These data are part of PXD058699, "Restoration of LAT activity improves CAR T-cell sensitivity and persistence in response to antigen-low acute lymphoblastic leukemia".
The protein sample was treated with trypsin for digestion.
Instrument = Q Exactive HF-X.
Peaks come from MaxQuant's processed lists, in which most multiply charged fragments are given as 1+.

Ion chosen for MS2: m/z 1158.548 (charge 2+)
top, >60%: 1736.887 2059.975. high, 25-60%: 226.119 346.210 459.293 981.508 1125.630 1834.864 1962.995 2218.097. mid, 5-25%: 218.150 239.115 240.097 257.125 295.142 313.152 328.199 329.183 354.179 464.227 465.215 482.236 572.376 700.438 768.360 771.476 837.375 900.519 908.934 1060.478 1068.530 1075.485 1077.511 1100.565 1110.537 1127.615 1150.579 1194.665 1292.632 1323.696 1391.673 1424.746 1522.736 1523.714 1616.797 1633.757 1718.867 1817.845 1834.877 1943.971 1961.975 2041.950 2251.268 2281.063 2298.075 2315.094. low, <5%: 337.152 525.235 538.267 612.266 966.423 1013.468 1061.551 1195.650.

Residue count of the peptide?
Its length is 20 residues.

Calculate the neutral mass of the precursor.
In daltons, 2315.081, from (m/z − 1.00728) × 2.

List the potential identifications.
- QQPQPSQTES(ph)PQEAQIIQAK (99%)

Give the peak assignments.
218.15: y2 | 226.12: internal-QP | 239.12: b2-H2O | 240.10: b2-NH3 | 257.13: b2 | 295.14: internal-QPS-H2O | 313.15: internal-QPS | 328.20: y3-H2O | 329.18: y3-NH3 | 337.15: b3-NH3 | 346.21: y3 | 354.18: b3 | 459.29: y4 | 464.23: b4-H2O | 465.22: b4-NH3 | 482.24: b4 | 538.27: internal-PQPSQ | 572.38: y5 | 700.44: y6 | 771.48: y7 | 900.52: y8 | 908.93: y16-H2O²⁺ | 981.51: y18-H3PO4²⁺ | 1125.63: y10 | 1292.63: y11 | 1323.70: y12-H3PO4 | 1424.75: y13-H3PO4 | 1633.76: y14-NH3 | 1736.89: y16-H3PO4 | 1817.85: y16-NH3 | 1834.86: y16 | 2041.95: y18-H2O | 2059.98: y18

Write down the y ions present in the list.
y2, y3, y4, y5, y6, y7, y8, y10, y11, y16 and y18.